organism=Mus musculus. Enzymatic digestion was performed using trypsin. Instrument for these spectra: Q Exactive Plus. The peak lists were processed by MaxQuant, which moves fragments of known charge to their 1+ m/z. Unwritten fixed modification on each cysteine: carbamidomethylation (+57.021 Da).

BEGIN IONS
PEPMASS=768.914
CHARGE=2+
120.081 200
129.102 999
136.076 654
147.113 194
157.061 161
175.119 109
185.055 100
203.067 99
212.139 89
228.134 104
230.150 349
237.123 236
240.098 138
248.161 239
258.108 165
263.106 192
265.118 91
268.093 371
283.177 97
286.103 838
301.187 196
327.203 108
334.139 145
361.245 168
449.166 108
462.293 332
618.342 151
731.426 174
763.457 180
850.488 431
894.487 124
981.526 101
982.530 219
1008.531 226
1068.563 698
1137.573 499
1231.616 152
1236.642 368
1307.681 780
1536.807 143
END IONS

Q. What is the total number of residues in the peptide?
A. Length: 13 residues.

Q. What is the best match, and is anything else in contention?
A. TKAVENYLIQMAR [0.99]

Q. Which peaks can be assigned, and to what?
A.
| m/z | ion |
|---|---|
| 175.119 | y1 |
| 618.342 | y5 |
| 731.426 | y6 |
| 894.487 | y7 |
| 1008.531 | y8 |
| 1137.573 | y9 |
| 1236.642 | y10 |
| 1307.681 | y11 |
| 230.150 | b2 |
| 301.187 | b3 |
| 212.139 | b2-18 |
| 283.177 | b3-18 |
| 136.076 | immonium Y |

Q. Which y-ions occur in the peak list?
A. y1, y5, y6, y7, y8, y9, y10 and y11.